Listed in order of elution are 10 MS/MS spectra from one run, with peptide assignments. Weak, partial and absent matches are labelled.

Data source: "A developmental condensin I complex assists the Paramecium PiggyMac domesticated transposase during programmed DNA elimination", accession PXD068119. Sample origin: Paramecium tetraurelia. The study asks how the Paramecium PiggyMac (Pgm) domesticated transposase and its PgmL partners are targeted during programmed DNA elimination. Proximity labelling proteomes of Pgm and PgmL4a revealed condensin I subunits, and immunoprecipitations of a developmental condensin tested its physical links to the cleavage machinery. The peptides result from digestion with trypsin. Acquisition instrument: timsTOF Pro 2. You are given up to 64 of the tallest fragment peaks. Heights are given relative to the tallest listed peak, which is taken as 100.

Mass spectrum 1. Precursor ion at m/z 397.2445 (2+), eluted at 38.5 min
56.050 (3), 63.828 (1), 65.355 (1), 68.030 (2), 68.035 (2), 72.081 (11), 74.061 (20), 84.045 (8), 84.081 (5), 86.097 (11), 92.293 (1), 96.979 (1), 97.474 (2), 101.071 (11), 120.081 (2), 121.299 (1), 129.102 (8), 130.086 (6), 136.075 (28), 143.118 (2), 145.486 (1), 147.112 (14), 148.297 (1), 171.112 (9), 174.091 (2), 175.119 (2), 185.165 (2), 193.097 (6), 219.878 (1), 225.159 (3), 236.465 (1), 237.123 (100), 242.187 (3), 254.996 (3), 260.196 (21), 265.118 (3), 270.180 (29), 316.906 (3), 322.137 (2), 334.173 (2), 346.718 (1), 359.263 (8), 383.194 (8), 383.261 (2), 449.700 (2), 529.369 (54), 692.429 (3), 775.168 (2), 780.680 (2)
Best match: TYGIVLK
Confidence in the match: 90%
PTMs: none
Molecular formula: C38H64N8O10
Calculated mass: 792.4745 Da
Precursor error: -0.1 ppm
Explained intensity: 82%
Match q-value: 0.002
Order not fixed by the main ion series: none
Fragment assignments:
ion	m/z
y1	147.112
y2	260.196
y3	359.263
y5	529.369
y6	692.429
y6^2	346.718
b2	265.118
b3	322.137
y1-H2O	129.102
y1-NH3	130.086
y2-H2O	242.187
a1	74.061
a2	237.123
int. GI-CO	143.118
int. GI	171.112
int. GIV	270.180
int. YGI	334.173
int. GIVL	383.261
immonium V	72.081
immonium K-NH3	84.081
immonium L/I	86.097
immonium Y	136.075

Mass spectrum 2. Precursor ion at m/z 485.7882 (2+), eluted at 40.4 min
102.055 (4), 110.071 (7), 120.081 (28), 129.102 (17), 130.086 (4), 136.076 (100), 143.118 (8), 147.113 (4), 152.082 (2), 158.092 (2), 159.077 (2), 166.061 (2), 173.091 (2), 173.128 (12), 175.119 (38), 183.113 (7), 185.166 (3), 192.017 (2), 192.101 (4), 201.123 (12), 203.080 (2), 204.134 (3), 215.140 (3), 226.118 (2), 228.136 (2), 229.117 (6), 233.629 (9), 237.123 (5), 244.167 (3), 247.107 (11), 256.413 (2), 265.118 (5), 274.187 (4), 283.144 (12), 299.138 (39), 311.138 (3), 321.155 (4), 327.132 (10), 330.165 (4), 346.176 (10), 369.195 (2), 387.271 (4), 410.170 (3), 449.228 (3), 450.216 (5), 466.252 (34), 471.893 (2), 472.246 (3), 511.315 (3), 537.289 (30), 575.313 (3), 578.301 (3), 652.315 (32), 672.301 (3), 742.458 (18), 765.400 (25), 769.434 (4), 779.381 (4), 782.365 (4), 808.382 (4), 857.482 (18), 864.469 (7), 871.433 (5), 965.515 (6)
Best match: IDGNAILVR
Confidence in the match: 75%
Fragment assignments:
ion	m/z
y1	175.119
y2	274.187
y3	387.271
y7	742.458
y8	857.482
b2	229.117
y1-NH3	158.092
a2	201.123
Likely interfering peptide: YYYTVIDAPGHR (3+), giving b2 327.132, y4 466.252, y5 537.289, y6 652.315, y7 765.400, y8 864.469, y9 965.515

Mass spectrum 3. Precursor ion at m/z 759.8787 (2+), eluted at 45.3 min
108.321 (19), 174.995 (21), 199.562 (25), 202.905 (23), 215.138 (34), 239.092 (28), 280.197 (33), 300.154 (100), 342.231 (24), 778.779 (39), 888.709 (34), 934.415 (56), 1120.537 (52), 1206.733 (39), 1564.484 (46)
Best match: IEGVSVC(cam)GEDVQVK
Confidence in the match: 60%
Fragment assignments:
ion	m/z
y8	934.415
y10	1120.537
b3	300.154
a2	215.138

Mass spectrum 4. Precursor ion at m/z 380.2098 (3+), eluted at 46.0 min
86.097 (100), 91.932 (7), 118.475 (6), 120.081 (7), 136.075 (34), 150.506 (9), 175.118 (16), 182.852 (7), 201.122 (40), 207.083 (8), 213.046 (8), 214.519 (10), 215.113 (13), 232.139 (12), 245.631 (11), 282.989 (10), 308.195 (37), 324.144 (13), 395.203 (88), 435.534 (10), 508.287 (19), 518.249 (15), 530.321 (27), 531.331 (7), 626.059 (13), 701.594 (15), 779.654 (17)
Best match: WHPPLIYGR
Confidence in the match: 95%
PTMs: none
Molecular formula: C56H79N15O11
Calculated mass: 1137.6083 Da
Precursor error: -0.7 ppm
Explained intensity: 62%
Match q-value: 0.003
Order not fixed by the main ion series: W1-H2
Fragment assignments:
ion	m/z
y1	175.118
y2	232.139
y3	395.203
y4	508.287
b2	324.144
b4	518.249
y2-NH3	215.113
int. PPL	308.195
immonium L/I	86.097
immonium Y	136.075

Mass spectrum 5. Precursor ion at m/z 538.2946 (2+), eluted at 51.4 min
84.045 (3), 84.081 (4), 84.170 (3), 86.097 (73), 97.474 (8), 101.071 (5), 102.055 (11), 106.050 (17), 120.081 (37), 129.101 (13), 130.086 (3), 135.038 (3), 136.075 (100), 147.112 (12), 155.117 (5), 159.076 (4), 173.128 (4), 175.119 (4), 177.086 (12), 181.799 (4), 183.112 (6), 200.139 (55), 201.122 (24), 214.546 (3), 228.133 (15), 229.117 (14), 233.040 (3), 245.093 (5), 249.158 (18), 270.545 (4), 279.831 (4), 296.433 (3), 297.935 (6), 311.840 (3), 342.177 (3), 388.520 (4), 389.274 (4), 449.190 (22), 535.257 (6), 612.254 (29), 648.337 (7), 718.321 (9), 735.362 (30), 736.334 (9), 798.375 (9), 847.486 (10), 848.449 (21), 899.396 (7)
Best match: NLLSLC(cam)EVK
Confidence in the match: 90%
PTMs: carbamidomethylation on C6
Molecular formula: C46H82N12O15S
Calculated mass: 1074.5743 Da
Precursor error: +0.3 ppm
Explained intensity: 38%
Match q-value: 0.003
Order not fixed by the main ion series: N1-L2, C6-V8
Fragment assignments:
ion	m/z
y1	147.112
y4	535.257
y5	648.337
y6	735.362
y7	848.449
b2	228.133
y1-H2O	129.101
y1-NH3	130.086
a2	200.139
immonium E-H2O	84.045
immonium K-NH3	84.081
immonium L/I	86.097
immonium E	102.055

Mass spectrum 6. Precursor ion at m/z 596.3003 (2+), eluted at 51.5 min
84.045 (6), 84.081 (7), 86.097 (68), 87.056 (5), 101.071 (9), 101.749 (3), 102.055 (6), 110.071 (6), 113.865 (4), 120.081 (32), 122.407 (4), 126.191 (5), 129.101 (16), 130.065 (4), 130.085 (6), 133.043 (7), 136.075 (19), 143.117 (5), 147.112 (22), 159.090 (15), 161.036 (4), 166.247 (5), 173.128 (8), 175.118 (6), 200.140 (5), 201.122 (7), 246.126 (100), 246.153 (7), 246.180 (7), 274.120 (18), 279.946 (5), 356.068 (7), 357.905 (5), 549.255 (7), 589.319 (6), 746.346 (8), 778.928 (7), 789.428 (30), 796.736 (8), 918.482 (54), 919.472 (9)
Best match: C(cam)IESLVDEVK
Confidence in the match: 85%
PTMs: carbamidomethylation on C1
Molecular formula: C50H86N12O19S
Calculated mass: 1190.5853 Da
Precursor error: +0.6 ppm
Explained intensity: 65%
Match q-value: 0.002
Order not fixed by the main ion series: C1-I2, S4-L5, V6-E8
Fragment assignments:
ion	m/z
y1	147.112
y2	246.180
y5	589.319
y7	789.428
y8	918.482
b2	274.120
y1-H2O	129.101
y1-NH3	130.085
a1	133.043
a2	246.126
int. SL-CO	173.128
int. SL	201.122
immonium E-H2O	84.045
immonium K-NH3	84.081
immonium L/I	86.097
immonium E	102.055

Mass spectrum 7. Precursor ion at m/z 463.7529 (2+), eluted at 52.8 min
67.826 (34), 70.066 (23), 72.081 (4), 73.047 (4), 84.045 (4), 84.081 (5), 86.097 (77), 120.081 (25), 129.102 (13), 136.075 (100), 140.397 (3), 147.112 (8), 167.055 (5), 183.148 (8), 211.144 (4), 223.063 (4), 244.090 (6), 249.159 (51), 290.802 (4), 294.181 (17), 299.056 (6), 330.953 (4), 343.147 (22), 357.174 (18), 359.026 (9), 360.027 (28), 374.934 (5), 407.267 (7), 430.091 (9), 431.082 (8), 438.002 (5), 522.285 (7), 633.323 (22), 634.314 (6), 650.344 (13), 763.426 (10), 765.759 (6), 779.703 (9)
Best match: YIQDLFK
Confidence in the match: 90%
PTMs: none
Molecular formula: C45H67N9O12
Calculated mass: 925.4909 Da
Precursor error: +0.4 ppm
Explained intensity: 65%
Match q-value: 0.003
Order not fixed by the main ion series: none
Fragment assignments:
ion	m/z
y1	147.112
y2	294.181
y3	407.267
y4	522.285
y5	650.344
y6	763.426
b5	633.323
y1-H2O	129.102
a2	249.159
int. QD	244.090
int. IQD	357.174
immonium Q-NH3	84.045
immonium K-NH3	84.081
immonium L/I	86.097
immonium F	120.081
immonium Y	136.075

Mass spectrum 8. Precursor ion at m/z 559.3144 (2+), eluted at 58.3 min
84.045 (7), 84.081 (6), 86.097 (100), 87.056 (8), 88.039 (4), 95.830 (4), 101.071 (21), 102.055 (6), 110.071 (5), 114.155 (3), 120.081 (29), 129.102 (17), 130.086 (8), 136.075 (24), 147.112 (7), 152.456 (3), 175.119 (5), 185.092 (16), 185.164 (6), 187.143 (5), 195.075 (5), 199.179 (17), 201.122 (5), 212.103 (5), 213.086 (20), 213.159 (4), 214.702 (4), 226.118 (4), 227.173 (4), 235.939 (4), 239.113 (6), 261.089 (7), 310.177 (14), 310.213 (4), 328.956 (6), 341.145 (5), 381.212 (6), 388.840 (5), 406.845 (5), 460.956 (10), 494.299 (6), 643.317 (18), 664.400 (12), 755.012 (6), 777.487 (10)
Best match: DPQLAVLAYK
Confidence in the match: 90%
PTMs: none
Molecular formula: C52H84N12O15
Calculated mass: 1116.6179 Da
Precursor error: -3.3 ppm
Explained intensity: 64%
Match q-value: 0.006
Order not fixed by the main ion series: D1-P2, A5-V6
Fragment assignments:
ion	m/z
y1	147.112
y2	310.177
y3	381.212
y4	494.299
y6	664.400
y7	777.487
b2	213.086
b3	341.145
y1-H2O	129.102
y1-NH3	130.086
b2-H2O	195.075
a1	88.039
a2	185.092
int. VL-CO	185.164
int. VL	213.159
int. PQ	226.118
immonium Q-NH3	84.045
immonium K-NH3	84.081
immonium L/I	86.097
immonium Q	101.071
immonium Y	136.075

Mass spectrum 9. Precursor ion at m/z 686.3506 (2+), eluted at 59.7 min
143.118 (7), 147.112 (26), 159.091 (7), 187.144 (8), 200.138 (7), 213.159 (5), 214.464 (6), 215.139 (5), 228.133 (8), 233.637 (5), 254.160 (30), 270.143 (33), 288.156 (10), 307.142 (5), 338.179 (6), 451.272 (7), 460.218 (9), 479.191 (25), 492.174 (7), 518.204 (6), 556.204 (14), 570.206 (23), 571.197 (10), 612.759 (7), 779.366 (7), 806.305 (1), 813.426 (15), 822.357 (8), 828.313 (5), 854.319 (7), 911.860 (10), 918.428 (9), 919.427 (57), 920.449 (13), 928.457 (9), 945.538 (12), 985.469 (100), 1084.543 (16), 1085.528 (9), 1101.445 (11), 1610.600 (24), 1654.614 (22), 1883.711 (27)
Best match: SSLVGDSGFAIYR
Confidence in the match: 95%
PTMs: none
Molecular formula: C61H94N16O20
Calculated mass: 1370.6830 Da
Precursor error: +2.6 ppm
Explained intensity: 31%
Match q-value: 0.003
Order not fixed by the main ion series: S1-L3, S7-A10, Y12-R13
Fragment assignments:
ion	m/z
y2	338.179
y3	451.272
y7	813.426
y8	928.457
y9	985.469
y10	1084.543
b3	288.156
b3-H2O	270.143

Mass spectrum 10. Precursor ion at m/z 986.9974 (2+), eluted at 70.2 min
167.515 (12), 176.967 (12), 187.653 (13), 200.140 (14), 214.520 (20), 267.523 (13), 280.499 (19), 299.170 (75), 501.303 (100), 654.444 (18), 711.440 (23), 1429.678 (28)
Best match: GIQVFDDETQEPLPGLSK
Confidence in the match: 60%
Fragment assignments:
ion	m/z
y5	501.303
y7	711.440
b3	299.170